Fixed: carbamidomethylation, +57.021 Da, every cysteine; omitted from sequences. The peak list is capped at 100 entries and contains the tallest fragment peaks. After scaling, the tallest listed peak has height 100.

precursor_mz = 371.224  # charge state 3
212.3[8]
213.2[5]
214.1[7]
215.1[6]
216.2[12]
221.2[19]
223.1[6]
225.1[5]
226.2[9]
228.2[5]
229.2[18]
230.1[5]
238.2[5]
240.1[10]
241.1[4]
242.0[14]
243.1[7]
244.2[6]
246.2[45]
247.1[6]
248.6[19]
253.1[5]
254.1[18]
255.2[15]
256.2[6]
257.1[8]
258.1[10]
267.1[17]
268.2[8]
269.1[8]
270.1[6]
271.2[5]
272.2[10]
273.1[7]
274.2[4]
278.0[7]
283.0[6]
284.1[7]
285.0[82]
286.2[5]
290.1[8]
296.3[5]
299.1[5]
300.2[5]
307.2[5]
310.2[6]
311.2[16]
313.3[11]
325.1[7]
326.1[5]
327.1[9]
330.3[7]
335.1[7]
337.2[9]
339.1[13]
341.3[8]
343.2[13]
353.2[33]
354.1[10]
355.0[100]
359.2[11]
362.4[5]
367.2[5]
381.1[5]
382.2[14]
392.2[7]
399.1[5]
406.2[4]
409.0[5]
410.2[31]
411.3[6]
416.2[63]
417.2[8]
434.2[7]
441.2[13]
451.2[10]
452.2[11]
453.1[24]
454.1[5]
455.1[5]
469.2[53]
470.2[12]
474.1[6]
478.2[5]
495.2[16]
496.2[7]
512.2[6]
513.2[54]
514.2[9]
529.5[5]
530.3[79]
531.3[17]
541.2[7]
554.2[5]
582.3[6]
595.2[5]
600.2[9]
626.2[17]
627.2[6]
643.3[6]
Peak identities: b2 216.2, y2 246.2, b4-NH3 353.2, b4-NH3 isotope 354.1, y3 359.2, y4 416.2, y4 isotope 417.2, b5 or b10^2+ 469.2, y10^2+ 513.2, y5 530.3, y5 isotope 531.3, b6 582.3, y6 643.3
Best candidate: SKGPVINGLAR
Chance of being right: 99%
PTMs: none | Chemical formula: C48H86N16O14 | Monoisotopic mass: 1110.6509 Da | Explained intensity: 30% | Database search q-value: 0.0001 | Species: Bacillus subtilis | Precursor neutral mass: 1110.650 Da

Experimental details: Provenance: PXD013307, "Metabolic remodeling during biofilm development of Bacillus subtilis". Sample origin: Bacillus subtilis subsp. subtilis NCIB 3610 = ATCC 6051 = DSM 10. Sample conditions: strain: NCIB 3610; material: pellicle biofilm cells; time: 32 h. Enzymatic digestion was performed using trypsin. Fragmentation technique: HCD. Expect fragment mass errors of up to 0.5 m/z.